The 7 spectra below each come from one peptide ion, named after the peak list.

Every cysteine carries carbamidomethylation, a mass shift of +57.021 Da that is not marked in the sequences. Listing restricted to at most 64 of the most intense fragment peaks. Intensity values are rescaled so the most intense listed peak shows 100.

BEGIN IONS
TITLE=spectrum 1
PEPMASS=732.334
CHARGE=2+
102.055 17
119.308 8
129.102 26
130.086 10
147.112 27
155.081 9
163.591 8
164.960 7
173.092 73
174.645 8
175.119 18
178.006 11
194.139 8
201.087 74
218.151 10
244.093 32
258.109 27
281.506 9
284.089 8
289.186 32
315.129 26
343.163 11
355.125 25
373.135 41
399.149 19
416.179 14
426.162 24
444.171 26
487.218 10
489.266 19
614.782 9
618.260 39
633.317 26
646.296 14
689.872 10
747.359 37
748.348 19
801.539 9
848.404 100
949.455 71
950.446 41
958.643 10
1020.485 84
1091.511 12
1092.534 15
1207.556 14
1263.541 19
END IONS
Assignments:
- 147.11: y1
- 218.15: y2
- 289.19: y3
- 489.27: y5
- 633.32: y7
- 747.36: y8
- 848.40: y9
- 949.46: y10
- 1020.49: y11
- 201.09: b2
- 258.11: b3
- 373.14: b4
- 444.17: b5
- 129.10: y1-H2O
- 130.09: y1-NH3
- 355.13: b4-H2O
- 426.16: b5-H2O
- 173.09: a2
- 416.18: a5
- 244.09: internal-GDA
- 315.13: internal-GDAA
- 102.06: imm(E)
Peptide: AEGDAATTNGSAEAAK
Match confidence: 0.99
Modified residues: none | Chemical formula: C57H94N18O27 | Share of listed intensity explained: 70% | Protein: MARCKS-related protein 1-B (marcksl1b, Q6NWH2)

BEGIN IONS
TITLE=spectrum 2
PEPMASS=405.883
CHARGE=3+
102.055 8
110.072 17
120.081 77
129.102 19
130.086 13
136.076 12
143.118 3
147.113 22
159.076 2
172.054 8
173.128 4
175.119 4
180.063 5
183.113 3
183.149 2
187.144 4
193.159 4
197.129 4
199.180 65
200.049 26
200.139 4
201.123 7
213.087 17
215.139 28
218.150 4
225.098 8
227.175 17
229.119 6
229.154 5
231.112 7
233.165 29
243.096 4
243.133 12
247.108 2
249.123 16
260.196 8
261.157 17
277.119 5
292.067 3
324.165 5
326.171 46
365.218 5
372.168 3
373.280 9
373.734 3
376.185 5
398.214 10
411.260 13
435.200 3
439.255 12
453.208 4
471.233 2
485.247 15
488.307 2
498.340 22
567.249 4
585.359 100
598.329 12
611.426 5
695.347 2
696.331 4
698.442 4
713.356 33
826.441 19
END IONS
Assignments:
- 147.11: y1
- 261.16: y2
- 398.21: y3
- 485.25: y4
- 598.33: y5
- 713.36: y6
- 826.44: y7
- 243.13: b2
- 129.10: y1-H2O
- 130.09: y1-NH3
- 695.35: y6-H2O
- 696.33: y6-NH3
- 215.14: a2
- 376.19: internal-FLD
- 453.21: internal-DLSH
- 102.06: imm(E)
- 110.07: imm(H)
- 120.08: imm(F)
Peptide: LEFLDLSHNK
Match confidence: 0.99
Modified residues: none | Chemical formula: C55H86N14O17 | Share of listed intensity explained: 38% | Protein: Similar to Extracellular matrix protein 2 (Matrix glycoprotein SC1/ECM2) (si:dkey-6n6.1, B3DJC8)

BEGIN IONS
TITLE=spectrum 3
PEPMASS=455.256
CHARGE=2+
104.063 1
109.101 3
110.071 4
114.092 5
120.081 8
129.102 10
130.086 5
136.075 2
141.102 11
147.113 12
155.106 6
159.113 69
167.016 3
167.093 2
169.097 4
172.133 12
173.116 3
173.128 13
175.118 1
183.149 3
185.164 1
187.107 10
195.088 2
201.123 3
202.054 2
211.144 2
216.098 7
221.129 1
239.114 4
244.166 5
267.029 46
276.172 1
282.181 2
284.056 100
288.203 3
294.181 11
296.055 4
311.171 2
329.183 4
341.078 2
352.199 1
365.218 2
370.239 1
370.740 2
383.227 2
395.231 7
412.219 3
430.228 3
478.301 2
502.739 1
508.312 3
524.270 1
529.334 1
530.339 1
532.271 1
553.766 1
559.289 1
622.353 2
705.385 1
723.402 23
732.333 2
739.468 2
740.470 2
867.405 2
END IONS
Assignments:
- 147.11: y1
- 294.18: y2
- 395.23: y3
- 508.31: y4
- 622.35: y5
- 723.40: y6
- 187.11: b2
- 129.10: y1-H2O
- 130.09: y1-NH3
- 276.17: y2-H2O
- 169.10: b2-H2O
- 159.11: a2
- 311.17: internal-TNL-H2O
- 329.18: internal-TNL
- 430.23: internal-TNLT
- 120.08: imm(F)
Peptide: SVTNLTFK
Match confidence: 0.99
Modified residues: none | Chemical formula: C41H68N10O13 | Share of listed intensity explained: 38% | Protein: Titin isoform X1 (ttn.1, A0AC58GHJ4)

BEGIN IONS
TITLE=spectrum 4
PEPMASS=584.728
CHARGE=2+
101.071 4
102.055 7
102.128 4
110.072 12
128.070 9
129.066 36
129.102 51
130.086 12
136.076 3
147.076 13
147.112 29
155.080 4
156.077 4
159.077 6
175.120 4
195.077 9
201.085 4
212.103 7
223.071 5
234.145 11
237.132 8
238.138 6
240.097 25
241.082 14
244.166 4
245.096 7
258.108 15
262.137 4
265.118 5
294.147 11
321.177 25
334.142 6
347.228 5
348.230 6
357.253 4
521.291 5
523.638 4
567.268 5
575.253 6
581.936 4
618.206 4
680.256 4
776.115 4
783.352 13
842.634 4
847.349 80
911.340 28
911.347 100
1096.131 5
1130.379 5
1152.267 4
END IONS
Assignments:
- 147.11: y1
- 294.15: y2
- 911.35: y7
- 258.11: b2
- 129.10: y1-H2O
- 130.09: y1-NH3
- 847.35: y7-CH4SO
- 240.10: b2-H2O
- 241.08: b2-NH3
- 102.06: a1
- 618.21: internal-PM[Oxidation]DEE
- 101.07: imm(Q)
Peptide: EQPM[Oxidation]DEEM[Oxidation]K
Match confidence: 0.90
Modified residues: oxidation on M4 and oxidation on M8 | Chemical formula: C45H73N11O21S2 | Share of listed intensity explained: 54% | Protein: Sodium/potassium-transporting ATPase subunit alpha (atp1a3b, Q4KMK4)

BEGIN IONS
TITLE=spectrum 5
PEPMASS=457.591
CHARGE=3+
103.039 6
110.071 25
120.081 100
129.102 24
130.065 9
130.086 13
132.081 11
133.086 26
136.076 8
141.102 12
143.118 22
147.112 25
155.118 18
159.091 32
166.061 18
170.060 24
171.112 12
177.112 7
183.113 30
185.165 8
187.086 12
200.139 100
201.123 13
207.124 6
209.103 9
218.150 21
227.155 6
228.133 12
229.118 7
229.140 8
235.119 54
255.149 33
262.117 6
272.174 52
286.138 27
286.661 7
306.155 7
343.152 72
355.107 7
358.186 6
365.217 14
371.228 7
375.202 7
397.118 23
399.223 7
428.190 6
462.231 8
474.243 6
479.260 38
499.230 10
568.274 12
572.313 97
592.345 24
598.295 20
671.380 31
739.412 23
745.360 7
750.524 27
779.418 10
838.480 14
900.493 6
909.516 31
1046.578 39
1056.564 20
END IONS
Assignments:
- 147.11: y1
- 218.15: y2
- 365.22: y3
- 183.11: y3++
- 479.26: y4
- 592.35: y5
- 739.41: y6
- 838.48: y7
- 909.52: y8
- 1046.58: y9
- 572.31: y10++
- 228.13: b2
- 779.42: b7
- 129.10: y1-H2O
- 130.09: y1-NH3
- 201.12: y2-NH3
- 462.23: y4-NH3
- 200.14: a2
- 143.12: internal-AV-CO
- 171.11: internal-AV
- 207.12: internal-PH-CO
- 209.10: internal-HA
- 235.12: internal-PH
- 262.12: internal-NF
- 306.16: internal-PHA
- 375.20: internal-FLN
- 110.07: imm(H)
- 120.08: imm(F)
Peptide: NLPHAVFLNFAK
Match confidence: 0.99
Modified residues: none | Chemical formula: C66H99N17O15 | Share of listed intensity explained: 57% | Protein: Farnesyl pyrophosphate synthase (fdps, Q4V916)

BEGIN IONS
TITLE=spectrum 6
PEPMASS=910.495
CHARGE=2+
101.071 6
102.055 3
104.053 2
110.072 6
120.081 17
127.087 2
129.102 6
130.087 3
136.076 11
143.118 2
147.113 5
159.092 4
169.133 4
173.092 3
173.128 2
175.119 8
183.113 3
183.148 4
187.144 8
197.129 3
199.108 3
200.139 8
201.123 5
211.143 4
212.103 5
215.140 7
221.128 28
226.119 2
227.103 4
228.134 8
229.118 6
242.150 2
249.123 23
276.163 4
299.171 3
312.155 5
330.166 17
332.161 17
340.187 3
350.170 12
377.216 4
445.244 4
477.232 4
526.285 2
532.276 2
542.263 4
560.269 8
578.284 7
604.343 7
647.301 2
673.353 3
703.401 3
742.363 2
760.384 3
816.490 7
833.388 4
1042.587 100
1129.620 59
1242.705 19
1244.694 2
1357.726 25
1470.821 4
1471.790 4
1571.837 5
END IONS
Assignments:
- 175.12: y1
- 276.16: y2
- 377.22: y3
- 604.34: y5
- 703.40: y6
- 816.49: y7
- 1042.59: y9
- 1129.62: y10
- 1242.71: y11
- 1357.73: y12
- 1470.82: y13
- 1571.84: y14
- 249.12: b2
- 350.17: b3
- 578.28: b5
- 332.16: b3-H2O
- 445.24: b4-H2O
- 560.27: b5-H2O
- 673.35: b6-H2O
- 760.38: b7-H2O
- 221.13: a2
- 173.13: internal-LS-CO
- 183.11: internal-LS-H2O
- 187.14: internal-TL-CO
- 197.13: internal-TL-H2O
- 199.11: internal-PE-CO
- 200.14: internal-NL-CO
- 201.12: internal-LS
- 215.14: internal-TL
- 227.10: internal-PE
- 228.13: internal-NL
- 229.12: internal-LD
- 312.16: internal-TLD-H2O
- 330.17: internal-TLD
- 340.19: internal-PEL
- 477.23: internal-FTLD
- 102.06: imm(E)
- 120.08: imm(F)
Peptide: TFTLDLSPELVNLTTR
Match confidence: 0.99
Modified residues: none | Chemical formula: C81H134N20O27 | Share of listed intensity explained: 83% | Protein: Nuclear pore complex protein Nup205 isoform X1 (nup205, A0A8M9PFD6)

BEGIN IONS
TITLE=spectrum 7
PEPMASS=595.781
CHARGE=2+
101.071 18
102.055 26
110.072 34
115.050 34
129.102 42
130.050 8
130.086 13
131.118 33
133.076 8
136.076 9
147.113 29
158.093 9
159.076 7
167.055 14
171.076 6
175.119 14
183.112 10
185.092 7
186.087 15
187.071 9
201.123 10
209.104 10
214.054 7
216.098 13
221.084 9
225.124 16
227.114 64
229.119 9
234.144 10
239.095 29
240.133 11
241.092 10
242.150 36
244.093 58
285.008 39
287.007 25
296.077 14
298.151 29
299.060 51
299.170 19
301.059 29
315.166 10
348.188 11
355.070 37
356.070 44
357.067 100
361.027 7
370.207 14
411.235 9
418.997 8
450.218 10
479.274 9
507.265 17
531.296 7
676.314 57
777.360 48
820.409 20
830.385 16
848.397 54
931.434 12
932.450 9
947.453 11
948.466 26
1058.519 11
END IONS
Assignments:
- 147.11: y1
- 450.22: y4
- 676.31: y6
- 777.36: y7
- 848.40: y8
- 115.05: b2
- 244.09: b3
- 129.10: y1-H2O
- 130.09: y1-NH3
- 830.39: y8-H2O
- 216.10: a3
- 102.06: imm(E)
Peptide: GGEVATPESSEK
Match confidence: 0.99
Modified residues: none | Chemical formula: C48H79N13O22 | Share of listed intensity explained: 29% | Protein: Glutamate receptor (si:ch211-251b21.1, B8JLR6)

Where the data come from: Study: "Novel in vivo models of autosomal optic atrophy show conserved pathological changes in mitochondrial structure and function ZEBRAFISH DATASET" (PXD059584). Source species: Danio rerio. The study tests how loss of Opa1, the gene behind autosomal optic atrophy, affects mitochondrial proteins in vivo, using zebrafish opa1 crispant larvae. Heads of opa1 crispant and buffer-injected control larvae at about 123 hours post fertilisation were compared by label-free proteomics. The digest was prepared with trypsin. Instrument for these spectra: Q Exactive. The software merged each recognised isotope cluster into one peak at charge 1.